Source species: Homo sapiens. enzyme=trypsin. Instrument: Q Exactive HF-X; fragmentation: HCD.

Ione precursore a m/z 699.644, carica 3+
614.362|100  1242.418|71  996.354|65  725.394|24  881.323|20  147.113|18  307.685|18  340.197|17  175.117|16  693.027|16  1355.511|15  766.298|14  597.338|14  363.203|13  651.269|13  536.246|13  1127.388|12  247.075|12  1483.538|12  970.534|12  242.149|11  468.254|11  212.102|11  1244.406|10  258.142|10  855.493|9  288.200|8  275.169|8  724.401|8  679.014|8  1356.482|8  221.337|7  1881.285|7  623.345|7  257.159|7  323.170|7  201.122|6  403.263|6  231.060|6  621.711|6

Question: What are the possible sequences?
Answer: RSYEDDDDMDLQPNKQK
How sure: 0.99

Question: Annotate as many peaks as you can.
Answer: 147.113 y1; 212.102 int(PN); 231.060 int(DD); 242.149 int(LQ); 247.075 int(DM); 257.159 y2-H2O; 258.142 y2-NH3; 275.169 y2; 307.685 y5²⁺; 340.197 int(PNK); 363.203 y6-NH3²⁺; 403.263 y3; 468.254 int(QPNK); 536.246 b4; 597.338 y5-NH3; 614.362 y5; 621.711 b10²⁺; 651.269 b5; 725.394 y6-NH3; 766.298 b6; 855.493 y7; 881.323 b7; 970.534 y8; 996.354 b8; 1127.388 b9; 1242.418 b10; 1355.511 b11; 1483.538 b12

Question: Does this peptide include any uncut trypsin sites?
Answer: 2: after R1 and K15.

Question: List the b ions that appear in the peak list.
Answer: b4, b5, b6, b7, b8, b9, b10, b11 and b12.